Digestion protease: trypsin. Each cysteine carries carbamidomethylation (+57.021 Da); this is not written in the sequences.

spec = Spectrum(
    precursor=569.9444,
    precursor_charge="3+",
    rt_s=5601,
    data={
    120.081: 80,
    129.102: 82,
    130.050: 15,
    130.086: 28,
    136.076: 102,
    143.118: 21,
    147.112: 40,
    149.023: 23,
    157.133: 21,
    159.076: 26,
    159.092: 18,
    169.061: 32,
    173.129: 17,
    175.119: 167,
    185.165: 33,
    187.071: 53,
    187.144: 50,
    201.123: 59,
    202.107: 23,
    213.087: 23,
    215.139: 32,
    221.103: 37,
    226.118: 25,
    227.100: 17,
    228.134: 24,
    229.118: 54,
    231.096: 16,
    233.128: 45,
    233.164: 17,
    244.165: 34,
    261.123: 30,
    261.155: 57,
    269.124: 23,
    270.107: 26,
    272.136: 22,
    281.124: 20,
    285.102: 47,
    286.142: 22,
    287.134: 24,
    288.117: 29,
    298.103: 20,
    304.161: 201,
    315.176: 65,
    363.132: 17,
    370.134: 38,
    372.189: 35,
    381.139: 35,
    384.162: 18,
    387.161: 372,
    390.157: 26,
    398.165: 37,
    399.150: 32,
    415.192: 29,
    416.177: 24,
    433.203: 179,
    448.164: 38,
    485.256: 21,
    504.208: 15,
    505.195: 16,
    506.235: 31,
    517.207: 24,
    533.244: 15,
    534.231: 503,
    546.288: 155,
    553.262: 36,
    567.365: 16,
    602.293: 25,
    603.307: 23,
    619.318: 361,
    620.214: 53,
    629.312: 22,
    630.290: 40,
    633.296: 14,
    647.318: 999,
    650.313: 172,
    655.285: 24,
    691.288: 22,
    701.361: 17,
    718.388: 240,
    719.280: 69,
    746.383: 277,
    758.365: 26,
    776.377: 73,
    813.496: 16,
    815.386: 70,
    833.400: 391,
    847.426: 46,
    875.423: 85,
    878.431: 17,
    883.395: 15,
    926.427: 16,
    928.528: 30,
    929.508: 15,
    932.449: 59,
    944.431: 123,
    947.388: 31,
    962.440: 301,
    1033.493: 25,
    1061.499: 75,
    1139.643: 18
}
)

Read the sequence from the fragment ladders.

The 3+ precursor ion, m/z 569.9444, has neutral mass 1706.811 Da.

y ladder as read from the C-terminus, with water plus a proton (19.018) as the base:
y1 175.119: +156.101 = R
y2 304.161: +129.042 = E
y3 433.203: +129.042 = E
y4 546.288: +113.085 = L/I
y6 776.377: +230.089 = a gap that could be E + T, or M + V
y7 833.400: +57.023 = G
y8 962.440: +129.040 = E
Mass difference, last y ion to MH+: 745.38 = an unresolved gap

b series read N-terminus first; origin at a proton (1.007):
b2 272.136: +271.129 = a gap that could be D + R
b3 387.161: +115.025 = D
b4 534.231: +147.070 = F
b5 647.318: +113.087 = L/I
b6 746.383: +99.065 = V
b7 875.423: +129.040 = E
b8 932.449: +57.026 = G

Putting the steps together: (271.129 Da)DFLVEG(230.089 Da)LEER. This is not a full sequence. Leu and Ile weigh the same, so both are written L.

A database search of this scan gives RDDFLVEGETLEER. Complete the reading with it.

The gap of 271.129 is RD, calculated 271.128.
The gap of 230.089 is ET, calculated 230.090.
Its calculated mass is 1706.811 Da, and the precursor gives 1706.811.

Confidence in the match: 0.99
Identified fragments: 120.081: imm(F), 159.076: internal-EG-CO, 169.061: internal-EG-H2O, 175.119: y1, 187.071: internal-EG, 187.144: internal-TL-CO, 201.123: internal-VE-CO, 213.087: internal-ET-H2O, 215.139: internal-TL, 229.118: internal-VE, 231.096: internal-ET, 270.107: internal-GET-H2O, 272.136: b2, 287.134: y2-NH3, 288.117: internal-GET, 304.161: y2, 370.134: b3-NH3, 387.161: b3, 415.192: y3-H2O, 416.177: y3-NH3, 433.203: y3, 506.235: a4, 517.207: b4-NH3, 534.231: b4, 546.288: y4, 619.318: a5, 630.290: b5-NH3, 647.318: b5, 718.388: a6, 746.383: b6, 758.365: y6-H2O, 776.377: y6, 815.386: y7-H2O, 833.400: y7, 847.426: a7, 875.423: b7, 932.449: b8, 944.431: y8-H2O, 962.440: y8